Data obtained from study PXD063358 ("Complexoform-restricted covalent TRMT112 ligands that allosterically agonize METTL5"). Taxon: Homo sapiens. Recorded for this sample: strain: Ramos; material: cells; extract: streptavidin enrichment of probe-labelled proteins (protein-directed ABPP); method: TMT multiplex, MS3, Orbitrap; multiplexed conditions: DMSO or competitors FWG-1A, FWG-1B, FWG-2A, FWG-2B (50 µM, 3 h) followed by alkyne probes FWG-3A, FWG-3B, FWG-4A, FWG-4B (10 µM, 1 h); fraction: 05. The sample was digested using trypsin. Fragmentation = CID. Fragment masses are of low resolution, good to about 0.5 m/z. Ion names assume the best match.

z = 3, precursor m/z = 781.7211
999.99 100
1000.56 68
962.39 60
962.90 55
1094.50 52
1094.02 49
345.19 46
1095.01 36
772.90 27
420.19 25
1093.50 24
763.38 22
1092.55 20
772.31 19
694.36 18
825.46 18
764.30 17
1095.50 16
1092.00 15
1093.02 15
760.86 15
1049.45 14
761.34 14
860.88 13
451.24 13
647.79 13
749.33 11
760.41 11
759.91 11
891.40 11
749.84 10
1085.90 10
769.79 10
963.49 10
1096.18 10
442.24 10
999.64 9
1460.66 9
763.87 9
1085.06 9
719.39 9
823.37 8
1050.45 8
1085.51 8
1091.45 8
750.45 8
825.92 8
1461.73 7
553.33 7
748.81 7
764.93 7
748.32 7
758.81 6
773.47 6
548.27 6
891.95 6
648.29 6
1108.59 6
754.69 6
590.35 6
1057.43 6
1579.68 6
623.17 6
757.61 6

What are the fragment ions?
y3 345.19, y5 623.17, y6 694.36, y7 823.37, y9 1049.45, y13 1460.66, y17++ 962.39, b1 420.19, b7 1094.50, b7++ 548.27, b9++ 647.79, b11++ 760.86, b12++ 825.46, b13++ 860.88, b15++ 999.99, b17++ 1085.06, y4-H2O or b5++ 442.24, y9 isotope 1050.45, y13 isotope 1461.73

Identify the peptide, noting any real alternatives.
[TMTpro]-DSGYRPNLSPEEAYDLGR
Estimated probability: 99%

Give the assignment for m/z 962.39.
The peak at m/z 962.39 is assigned to y17++, which represents the last 17 residues (SGYRPNLSPEEAYDLGR), charge 2+.

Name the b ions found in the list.
b1, b7, b9, b11, b12, b13, b15 and b17.

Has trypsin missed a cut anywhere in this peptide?
There are none.